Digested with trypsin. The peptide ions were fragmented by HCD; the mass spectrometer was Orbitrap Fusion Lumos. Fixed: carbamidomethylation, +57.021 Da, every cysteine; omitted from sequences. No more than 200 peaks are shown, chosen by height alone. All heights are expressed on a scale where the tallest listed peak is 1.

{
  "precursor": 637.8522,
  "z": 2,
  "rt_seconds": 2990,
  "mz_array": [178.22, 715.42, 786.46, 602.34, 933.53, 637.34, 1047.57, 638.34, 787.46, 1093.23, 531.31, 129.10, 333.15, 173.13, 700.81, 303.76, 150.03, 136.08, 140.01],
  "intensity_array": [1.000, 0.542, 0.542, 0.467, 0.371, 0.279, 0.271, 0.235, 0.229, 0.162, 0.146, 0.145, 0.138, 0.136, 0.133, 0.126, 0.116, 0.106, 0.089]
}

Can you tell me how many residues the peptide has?
Length: 12 residues.

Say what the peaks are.
- y4, 531.31
- y5, 602.34
- y6, 715.42
- y7, 786.46
- y8, 933.53
- y9, 1047.57
- y7 isotope, 787.46

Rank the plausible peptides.
AGVNFAIAK(gg)GGR (very strong, 99%)

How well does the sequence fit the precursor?
Referenced to the computed m/z of 637.8518, the error is +0.6 ppm.

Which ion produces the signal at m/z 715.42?
The signal at m/z 715.42 is annotated y6: the last 6 residues (IAKGGR), charge 1+.

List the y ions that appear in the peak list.
y4, y5, y6, y7, y8 and y9.

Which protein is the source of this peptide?
SWI/SNF-related matrix-associated actin-dependent regulator of chromatin subfamily A-like protein 1 (SMARCAL1, Q9NZC9), residues 442 to 453.